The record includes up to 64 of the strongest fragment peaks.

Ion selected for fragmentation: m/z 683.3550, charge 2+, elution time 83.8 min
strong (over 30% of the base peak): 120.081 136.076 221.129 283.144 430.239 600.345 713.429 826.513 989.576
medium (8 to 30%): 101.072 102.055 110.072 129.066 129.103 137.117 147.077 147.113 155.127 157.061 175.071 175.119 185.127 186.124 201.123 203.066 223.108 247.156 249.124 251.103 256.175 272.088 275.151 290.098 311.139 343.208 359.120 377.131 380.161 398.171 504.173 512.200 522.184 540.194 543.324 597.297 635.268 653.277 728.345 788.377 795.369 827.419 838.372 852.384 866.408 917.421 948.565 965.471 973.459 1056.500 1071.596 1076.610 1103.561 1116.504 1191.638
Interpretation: SSDSYILGLSSTK[+8.0142]
Probability: 99%
Modifications: a heavy SILAC label on K13 | Molecular formula: C52[13C]6H96N12[15N]2O23 | Precursor error: +2.9 ppm | Intensity explained: 56% | Bonds covered: 11 of 12 | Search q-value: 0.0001 | Protein's organism: Drosophila melanogaster
What each peak is: imm. Y at 136.08, y(1)-H2O at 137.12, a(2) at 147.08, y(1) at 155.13, b(2)-H2O at 157.06, b(2) at 175.07, LS internal at 201.12, SD internal at 203.07, SY-CO internal at 223.11, SY internal at 251.10, y(2) at 256.18, b(3)-H2O at 272.09, b(3) at 290.10, y(3) at 343.21, b(4)-H2O at 359.12, b(4) at 377.13, y(4) at 430.24, a(5) at 512.20, b(5)-H2O at 522.18, b(5) at 540.19, y(5) at 543.32, y(6) at 600.35, b(6)-H2O at 635.27, b(6) at 653.28, y(7) at 713.43, y(8) at 826.51, y(9) at 989.58, y(10) at 1076.61, y(11) at 1191.64

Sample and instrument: The sample was obtained from Drosophila melanogaster. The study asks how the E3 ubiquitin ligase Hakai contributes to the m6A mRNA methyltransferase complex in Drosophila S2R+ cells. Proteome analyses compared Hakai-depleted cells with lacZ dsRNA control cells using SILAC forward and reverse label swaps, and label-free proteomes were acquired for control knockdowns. The sample: strain: S2R+; material: cells; silac mix: Hakai knockdown (heavy) vs lacZ control knockdown (light), forward. Enzyme: trypsin. The peptide ions were fragmented by HCD; the mass spectrometer was Q Exactive Plus.